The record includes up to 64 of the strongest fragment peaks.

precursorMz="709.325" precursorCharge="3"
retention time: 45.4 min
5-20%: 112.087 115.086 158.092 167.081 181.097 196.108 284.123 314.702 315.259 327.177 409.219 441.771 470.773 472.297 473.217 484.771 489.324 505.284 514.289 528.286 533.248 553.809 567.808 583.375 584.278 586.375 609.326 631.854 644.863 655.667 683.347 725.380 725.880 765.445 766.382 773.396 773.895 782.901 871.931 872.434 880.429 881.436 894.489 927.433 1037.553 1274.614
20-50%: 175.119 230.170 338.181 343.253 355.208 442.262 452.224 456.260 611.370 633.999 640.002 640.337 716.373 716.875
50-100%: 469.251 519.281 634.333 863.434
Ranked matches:
  (tmt)-IERPGEGS(ph)PM(ox)VDNPM(ox)R (prob. 0.99)
PTMs: a TMT 6/10/11-plex tag on the N-terminus, phosphorylation on S8, oxidation on M10 and oxidation on M15; Chemical formula: C81[13C]4H142N24[15N]O32PS2; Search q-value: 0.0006; Protein match: E3 ubiquitin-protein ligase UHRF1 (UHRF1, Q96T88); Protein positions: 280-295; Species: Homo sapiens
What each peak is: imm. R-NH3 = 112.087; y1-NH3 = 158.092; y1 = 175.119; intact tag = 230.170; internal PGE = 284.123; b3^2 = 314.702; a1 = 315.259; b1 = 343.253; y3-CH4SO = 355.208; b6^2 = 456.260; y4-CH4SO = 469.251; b2 = 472.297; b7^2 = 484.771; b8-H3PO4^2 = 519.281; y4 = 533.248; b9-H3PO4^2 = 567.808; y5-CH4SO = 584.278; b3-NH3 = 611.370; y6-CH4SO = 683.347; b5-NH3 = 765.445; b6-NH3 = 894.489; b15-H3PO4^2 = 927.433; b8-H3PO4 = 1037.553

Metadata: The sample originates from Homo sapiens. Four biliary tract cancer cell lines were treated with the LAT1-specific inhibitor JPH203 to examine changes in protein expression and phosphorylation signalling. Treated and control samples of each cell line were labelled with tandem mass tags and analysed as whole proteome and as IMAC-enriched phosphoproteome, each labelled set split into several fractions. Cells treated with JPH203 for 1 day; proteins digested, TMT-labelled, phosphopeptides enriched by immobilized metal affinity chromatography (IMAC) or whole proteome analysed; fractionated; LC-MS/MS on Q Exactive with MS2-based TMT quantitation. Sample details: strain: KKU-100; material: biliary tract cancer cells; extract: IMAC phosphopeptide enrichment. Peptides were produced with trypsin as the protease. MS/MS acquired on Q Exactive.